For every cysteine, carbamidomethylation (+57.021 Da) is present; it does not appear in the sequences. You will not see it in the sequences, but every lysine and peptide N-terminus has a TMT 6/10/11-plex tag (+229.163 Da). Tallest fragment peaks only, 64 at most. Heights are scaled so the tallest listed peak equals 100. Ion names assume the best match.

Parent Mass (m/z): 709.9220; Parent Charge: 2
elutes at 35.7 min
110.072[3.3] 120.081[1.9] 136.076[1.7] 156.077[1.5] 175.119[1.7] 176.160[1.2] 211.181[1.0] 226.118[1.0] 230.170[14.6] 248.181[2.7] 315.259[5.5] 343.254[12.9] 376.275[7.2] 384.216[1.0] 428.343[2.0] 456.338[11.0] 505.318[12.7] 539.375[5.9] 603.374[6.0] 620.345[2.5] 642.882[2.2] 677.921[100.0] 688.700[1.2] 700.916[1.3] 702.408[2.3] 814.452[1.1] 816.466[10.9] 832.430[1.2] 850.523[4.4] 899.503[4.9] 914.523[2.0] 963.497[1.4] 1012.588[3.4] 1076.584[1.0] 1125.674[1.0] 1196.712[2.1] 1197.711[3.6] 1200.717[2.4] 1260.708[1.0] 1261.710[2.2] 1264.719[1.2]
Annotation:
376.28  y1+
505.32  y2+
620.35  y3+
816.47  y5+
963.50  y6+
1076.58  y7+
343.25  b1+
456.34  b2+
603.37  b3+
914.52  b6+
899.50  y6-CH4SO+
1012.59  y7-CH4SO+
539.38  b3-CH4SO+
850.52  b6-CH4SO+
315.26  a1+
428.34  a2+
677.92  parent-CH4SO++
700.92  parent-H2O++
230.17  tag ion
Sequences that fit:
- LLM(ox)PVDEK | 99%
Modified residues: oxidation on M3
Molecular formula: C58[13C]8H113N11[15N]2O18S
Theoretical neutral mass: 1417.8256 Da
Precursor error: +2.7 ppm
Share of listed intensity explained: 84%
Bond coverage: 6 of 7
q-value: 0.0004
Protein match: Uncharacterized protein (DQK91_06875, A0A6P1ZLS8)
Measured neutral mass: 1417.829 Da
Specificity: one end was not made by the enzyme

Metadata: Species sampled: Oceanidesulfovibrio marinus. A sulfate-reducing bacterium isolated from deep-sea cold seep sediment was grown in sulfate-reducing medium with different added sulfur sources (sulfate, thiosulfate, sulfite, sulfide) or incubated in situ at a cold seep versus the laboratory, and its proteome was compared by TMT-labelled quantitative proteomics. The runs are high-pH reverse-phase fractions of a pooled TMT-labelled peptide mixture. The sample: run type: fraction series; strain: CS1; material: cells. Digestion of the proteins employed trypsin. Note that the data were acquired on Q Exactive Plus with HCD fragmentation.